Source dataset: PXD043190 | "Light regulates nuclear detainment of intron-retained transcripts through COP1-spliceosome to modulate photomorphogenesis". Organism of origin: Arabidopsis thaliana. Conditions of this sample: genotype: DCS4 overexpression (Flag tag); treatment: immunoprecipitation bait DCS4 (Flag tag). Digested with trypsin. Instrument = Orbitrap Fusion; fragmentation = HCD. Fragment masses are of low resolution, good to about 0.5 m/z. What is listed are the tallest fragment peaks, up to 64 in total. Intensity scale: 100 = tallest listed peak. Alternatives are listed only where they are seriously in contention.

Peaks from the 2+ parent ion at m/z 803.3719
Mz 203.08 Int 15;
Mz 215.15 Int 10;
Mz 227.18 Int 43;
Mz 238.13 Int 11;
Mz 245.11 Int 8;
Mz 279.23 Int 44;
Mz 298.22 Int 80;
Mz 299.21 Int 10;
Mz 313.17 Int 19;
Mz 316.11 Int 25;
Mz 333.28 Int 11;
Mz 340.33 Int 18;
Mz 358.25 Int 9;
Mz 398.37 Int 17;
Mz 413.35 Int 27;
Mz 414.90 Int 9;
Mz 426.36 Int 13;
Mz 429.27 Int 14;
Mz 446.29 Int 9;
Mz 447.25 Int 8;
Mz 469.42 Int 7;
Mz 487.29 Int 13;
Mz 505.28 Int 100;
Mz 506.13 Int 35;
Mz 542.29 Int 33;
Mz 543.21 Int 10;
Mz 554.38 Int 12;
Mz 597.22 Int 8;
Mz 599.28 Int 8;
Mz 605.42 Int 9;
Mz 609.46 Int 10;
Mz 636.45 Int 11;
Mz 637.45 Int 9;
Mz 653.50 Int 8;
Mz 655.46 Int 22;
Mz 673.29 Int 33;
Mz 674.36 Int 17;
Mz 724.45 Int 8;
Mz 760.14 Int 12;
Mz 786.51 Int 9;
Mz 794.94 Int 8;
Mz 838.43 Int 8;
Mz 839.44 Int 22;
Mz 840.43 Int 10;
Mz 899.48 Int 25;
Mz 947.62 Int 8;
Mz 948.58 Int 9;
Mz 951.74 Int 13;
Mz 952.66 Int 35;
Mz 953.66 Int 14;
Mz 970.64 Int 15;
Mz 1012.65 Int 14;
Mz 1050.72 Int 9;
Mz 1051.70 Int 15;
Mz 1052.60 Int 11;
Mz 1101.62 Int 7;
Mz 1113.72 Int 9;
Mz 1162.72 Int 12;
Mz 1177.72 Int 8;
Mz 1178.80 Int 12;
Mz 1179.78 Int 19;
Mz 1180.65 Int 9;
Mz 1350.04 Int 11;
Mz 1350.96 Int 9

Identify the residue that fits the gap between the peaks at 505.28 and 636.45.
The gap equals 131.17 and corresponds to methionine (M), which has a residue mass of 131.04.

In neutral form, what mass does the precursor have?
With 1.00728 as the proton mass, (m/z − 1.00728) × 2 = 1604.729 Da.

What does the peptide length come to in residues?
Number of residues: 14.

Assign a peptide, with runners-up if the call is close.
TTILPAEDEMPEIM[Oxidation] - 0.99

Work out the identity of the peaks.
ion	m/z
y(2)	279.23
y(4)	505.28
y(5)	636.45
y(10)	1177.72
b(2)	203.08
b(3)	316.11
b(4)	429.27
b(6)	597.22
b(9)	970.64
b(10)	1101.62
y(4)-H2O	487.29
b(3)-H2O	298.22
y(4) 13C	506.13

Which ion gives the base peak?
Ion y(4) is the peak at m/z 505.28: the last 4 residues (PEIM), charge 1+.